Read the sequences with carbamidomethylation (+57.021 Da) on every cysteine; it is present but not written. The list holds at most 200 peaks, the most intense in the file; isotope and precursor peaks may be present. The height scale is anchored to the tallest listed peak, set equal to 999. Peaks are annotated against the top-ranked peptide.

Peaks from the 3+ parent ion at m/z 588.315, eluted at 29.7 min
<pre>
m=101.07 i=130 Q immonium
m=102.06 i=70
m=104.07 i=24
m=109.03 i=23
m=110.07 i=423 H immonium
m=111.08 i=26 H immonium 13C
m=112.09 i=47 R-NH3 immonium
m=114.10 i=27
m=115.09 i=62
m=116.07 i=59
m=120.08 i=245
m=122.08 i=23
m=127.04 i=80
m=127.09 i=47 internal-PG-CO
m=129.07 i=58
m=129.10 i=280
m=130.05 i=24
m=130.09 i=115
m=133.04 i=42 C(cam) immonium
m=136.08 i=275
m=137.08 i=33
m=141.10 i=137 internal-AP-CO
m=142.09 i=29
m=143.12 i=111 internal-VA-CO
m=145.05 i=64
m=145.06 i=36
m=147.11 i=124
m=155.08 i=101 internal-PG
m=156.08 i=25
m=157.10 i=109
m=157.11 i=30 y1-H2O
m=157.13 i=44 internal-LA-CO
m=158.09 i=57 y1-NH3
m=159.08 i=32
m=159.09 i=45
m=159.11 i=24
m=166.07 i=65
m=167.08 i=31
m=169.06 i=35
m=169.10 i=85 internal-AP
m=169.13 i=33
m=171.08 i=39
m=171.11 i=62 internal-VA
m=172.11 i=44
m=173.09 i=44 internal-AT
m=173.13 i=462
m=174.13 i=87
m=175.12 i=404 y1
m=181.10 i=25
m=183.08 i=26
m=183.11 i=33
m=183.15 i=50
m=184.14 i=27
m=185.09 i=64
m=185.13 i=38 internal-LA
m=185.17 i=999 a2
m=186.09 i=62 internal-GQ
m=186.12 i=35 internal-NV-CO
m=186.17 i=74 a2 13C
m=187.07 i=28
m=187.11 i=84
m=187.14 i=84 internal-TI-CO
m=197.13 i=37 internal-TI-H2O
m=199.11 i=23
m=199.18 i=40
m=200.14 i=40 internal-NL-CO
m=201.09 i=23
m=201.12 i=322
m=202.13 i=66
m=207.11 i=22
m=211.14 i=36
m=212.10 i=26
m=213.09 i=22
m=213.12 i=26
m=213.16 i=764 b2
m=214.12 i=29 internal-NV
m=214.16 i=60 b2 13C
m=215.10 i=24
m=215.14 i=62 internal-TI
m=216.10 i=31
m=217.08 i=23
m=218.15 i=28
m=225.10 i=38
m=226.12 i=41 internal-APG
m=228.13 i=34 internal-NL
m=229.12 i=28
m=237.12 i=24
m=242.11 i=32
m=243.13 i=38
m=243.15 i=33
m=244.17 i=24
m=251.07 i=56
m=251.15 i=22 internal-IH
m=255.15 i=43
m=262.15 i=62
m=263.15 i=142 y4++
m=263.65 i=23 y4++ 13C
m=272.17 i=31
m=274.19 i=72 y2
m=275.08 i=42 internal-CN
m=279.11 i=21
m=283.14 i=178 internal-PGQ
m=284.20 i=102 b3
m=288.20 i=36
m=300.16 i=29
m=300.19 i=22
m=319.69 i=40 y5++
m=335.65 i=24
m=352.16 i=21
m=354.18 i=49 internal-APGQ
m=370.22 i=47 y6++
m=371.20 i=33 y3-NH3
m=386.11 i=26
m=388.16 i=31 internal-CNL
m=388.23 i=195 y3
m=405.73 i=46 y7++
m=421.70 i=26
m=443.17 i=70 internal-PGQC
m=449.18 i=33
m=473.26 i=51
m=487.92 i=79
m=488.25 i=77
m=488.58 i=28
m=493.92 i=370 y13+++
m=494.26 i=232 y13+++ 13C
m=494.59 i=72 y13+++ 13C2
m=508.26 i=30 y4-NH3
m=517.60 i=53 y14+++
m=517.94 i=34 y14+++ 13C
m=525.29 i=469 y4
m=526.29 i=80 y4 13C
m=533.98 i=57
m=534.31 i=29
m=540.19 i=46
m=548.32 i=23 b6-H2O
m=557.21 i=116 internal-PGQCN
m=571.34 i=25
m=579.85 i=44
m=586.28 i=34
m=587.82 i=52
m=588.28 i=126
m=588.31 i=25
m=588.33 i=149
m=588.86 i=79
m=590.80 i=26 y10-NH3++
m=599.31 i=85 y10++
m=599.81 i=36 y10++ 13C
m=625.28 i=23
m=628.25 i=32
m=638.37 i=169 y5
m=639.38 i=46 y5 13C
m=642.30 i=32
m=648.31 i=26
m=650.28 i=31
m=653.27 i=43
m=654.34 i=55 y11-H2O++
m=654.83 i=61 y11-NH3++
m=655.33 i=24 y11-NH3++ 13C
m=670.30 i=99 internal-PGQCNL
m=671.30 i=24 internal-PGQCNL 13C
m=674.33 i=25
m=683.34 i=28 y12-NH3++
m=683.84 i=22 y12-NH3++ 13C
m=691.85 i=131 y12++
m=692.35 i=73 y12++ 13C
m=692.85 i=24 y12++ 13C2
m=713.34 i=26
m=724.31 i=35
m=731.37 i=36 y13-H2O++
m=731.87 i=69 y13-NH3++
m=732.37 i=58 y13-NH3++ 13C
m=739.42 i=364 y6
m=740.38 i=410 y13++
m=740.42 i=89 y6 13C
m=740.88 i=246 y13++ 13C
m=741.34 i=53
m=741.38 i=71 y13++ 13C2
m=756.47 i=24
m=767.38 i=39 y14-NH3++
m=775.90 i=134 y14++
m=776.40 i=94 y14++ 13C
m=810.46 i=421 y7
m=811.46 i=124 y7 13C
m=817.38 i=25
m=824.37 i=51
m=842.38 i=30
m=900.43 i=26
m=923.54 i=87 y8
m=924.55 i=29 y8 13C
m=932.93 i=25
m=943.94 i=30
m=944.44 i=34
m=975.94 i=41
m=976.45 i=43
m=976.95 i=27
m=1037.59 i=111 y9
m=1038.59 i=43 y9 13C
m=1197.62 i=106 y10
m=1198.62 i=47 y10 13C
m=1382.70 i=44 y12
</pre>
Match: LVAPGQCNLATIHNVR, 0.90
Mods: only the fixed ones
Chemical formula: C75H127N25O22S
Calculated monoisotopic mass: 1761.9308 Da
Matched intensity: 63%
Backbone bonds with an ion: 13 of 15
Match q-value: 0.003
Observed mass: 1761.923 Da
Peptide ends: one end was not made by the enzyme
Stretches of unproven order: L1-V2, G5-Q6

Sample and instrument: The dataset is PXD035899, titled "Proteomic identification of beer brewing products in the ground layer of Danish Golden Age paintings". Conditions of this sample: material: painting ground layer (canvas). Enzyme used for proteolysis: trypsin. Acquisition: HCD on Q Exactive HF.